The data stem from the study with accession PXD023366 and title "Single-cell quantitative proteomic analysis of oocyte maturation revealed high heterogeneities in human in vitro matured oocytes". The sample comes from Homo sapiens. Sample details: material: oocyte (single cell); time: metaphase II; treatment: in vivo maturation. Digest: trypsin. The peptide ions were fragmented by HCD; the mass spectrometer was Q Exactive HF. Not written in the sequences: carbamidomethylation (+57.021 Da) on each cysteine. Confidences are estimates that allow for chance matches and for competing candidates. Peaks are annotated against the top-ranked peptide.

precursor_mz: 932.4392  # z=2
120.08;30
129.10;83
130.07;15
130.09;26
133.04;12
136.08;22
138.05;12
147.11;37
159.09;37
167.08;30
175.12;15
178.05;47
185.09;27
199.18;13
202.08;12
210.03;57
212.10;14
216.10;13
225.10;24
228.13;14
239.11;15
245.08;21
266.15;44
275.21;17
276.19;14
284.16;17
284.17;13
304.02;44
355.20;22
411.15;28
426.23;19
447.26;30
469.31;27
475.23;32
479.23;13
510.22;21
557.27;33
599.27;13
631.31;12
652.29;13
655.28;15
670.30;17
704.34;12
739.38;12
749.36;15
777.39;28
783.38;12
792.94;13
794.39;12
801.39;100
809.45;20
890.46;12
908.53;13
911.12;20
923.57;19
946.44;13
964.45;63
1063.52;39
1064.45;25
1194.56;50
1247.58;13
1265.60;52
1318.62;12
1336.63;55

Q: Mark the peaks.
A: 147.11 y1; 284.17 y2; 557.27 y5; 704.34 y6; 801.39 y7; 964.45 y8; 1063.52 y9; 1194.56 y10; 1265.60 y11; 1336.63 y12; 245.08 b2; 599.27 b6; 670.30 b7; 129.10 y1-18; 130.09 y1-17; 783.38 y7-18; 946.44 y8-18; 1247.58 y11-18; 1318.62 y12-18; 411.15 b4-18; 510.22 b5-18; 652.29 b7-18; 167.08 internal-PS-18; 185.09 internal-PS; 266.15 internal-PSV-18; 284.16 internal-PSV; 355.20 internal-PSVA; 426.23 internal-PSVAA; 655.28 internal-PFTGDH; 120.08 imm. F; 136.08 imm. Y

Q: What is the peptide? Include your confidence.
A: DEPSVAAMVYPFTGDHK, probability 90%